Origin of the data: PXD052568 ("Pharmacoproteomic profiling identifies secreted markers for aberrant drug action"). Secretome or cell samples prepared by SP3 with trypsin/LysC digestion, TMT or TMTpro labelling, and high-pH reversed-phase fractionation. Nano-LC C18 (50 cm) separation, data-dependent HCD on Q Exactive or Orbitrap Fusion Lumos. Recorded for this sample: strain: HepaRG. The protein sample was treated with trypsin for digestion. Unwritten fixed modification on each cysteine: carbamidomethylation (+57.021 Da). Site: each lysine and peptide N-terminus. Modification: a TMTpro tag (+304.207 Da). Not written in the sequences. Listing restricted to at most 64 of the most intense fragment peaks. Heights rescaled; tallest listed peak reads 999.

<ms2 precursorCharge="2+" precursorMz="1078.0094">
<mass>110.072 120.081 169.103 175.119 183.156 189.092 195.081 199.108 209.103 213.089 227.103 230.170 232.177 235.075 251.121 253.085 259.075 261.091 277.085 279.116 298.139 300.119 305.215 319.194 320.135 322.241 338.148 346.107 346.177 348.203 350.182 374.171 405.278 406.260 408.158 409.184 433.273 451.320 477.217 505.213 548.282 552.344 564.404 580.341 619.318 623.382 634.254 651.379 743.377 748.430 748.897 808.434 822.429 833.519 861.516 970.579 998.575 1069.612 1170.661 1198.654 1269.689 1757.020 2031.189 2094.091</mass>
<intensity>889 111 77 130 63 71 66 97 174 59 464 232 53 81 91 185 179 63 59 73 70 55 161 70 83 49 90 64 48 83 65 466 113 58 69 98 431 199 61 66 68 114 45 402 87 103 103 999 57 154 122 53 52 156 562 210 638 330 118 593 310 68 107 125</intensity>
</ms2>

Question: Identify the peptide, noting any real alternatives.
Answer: QFAPIHAEAPEFMEM[+15.9949]S (high, 98%)

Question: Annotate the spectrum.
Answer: 253.085 y2+ | 433.273 b1+ | 580.341 b2+ | 651.379 b3+ | 748.430 b4+ | 861.516 b5+ | 998.575 b6+ | 1069.612 b7+ | 1198.654 b8+ | 1269.689 b9+ | 235.075 y2-H2O+ | 405.278 a1+ | 552.344 a2+ | 623.382 a3+ | 833.519 a5+ | 970.579 a6+ | 1170.661 a8+ | 199.108 PE-CO internal | 209.103 HA internal | 227.103 PE internal | 251.121 FM-CO internal | 259.075 EM[+15.9949]-H2O internal | 261.091 ME internal | 277.085 EM[+15.9949] internal | 279.116 FM internal | 298.139 EAP internal | 320.135 HAE-H2O internal | 338.148 HAE internal | 348.203 PIH internal | 374.171 PEF internal | 408.158 EFM internal | 409.184 HAEA internal | 505.213 PEFM internal | 548.282 PIHAE internal | 619.318 PIHAEA internal | 634.254 PEFME internal | 110.072 immonium H | 120.081 immonium F | 305.215 intact tag

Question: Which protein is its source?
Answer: ATP synthase F(1) complex subunit beta, mitochondrial (ATP5F1B, P06576), residues 162 to 177.